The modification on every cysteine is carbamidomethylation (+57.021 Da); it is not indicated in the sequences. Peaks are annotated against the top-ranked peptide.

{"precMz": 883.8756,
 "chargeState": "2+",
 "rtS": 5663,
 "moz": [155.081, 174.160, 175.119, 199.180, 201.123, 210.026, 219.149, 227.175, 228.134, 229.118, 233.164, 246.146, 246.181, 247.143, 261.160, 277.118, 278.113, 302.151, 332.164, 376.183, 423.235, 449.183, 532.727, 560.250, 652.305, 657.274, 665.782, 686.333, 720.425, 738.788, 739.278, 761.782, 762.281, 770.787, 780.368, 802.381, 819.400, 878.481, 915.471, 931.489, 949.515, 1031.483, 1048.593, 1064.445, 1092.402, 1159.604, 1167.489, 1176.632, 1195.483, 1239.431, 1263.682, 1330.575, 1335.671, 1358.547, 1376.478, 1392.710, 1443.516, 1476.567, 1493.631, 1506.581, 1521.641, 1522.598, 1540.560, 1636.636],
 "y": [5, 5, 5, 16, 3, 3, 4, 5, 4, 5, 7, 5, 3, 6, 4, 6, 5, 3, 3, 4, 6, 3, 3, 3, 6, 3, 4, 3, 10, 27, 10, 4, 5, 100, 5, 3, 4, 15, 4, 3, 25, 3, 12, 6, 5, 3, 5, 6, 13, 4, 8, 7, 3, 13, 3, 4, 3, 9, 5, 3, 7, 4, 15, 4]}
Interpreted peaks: [(228.134, "y2-H2O"), (229.118, "y2-NH3"), (233.164, "a2"), (246.146, "y2"), (261.160, "b2"), (532.727, "b8++"), (1064.445, "b8"), (1167.489, "a9"), (1195.483, "b9"), (1358.547, "b10"), (1506.581, "y11"), (1636.636, "y12-NH3")]
Best candidate: LFECDRDQMYYNL - leaning
Observed mass: 1765.737 Da

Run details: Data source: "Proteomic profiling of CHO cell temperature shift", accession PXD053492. Derived from Cricetulus griseus. Sample details: strain: CHO-K1 (monoclonal antibody producing); material: cells; medium: SFM-II; treatment: 37 °C (no shift). Digestion of the proteins employed trypsin. Mass spectrometer: Orbitrap Eclipse. Fragmentation method: HCD.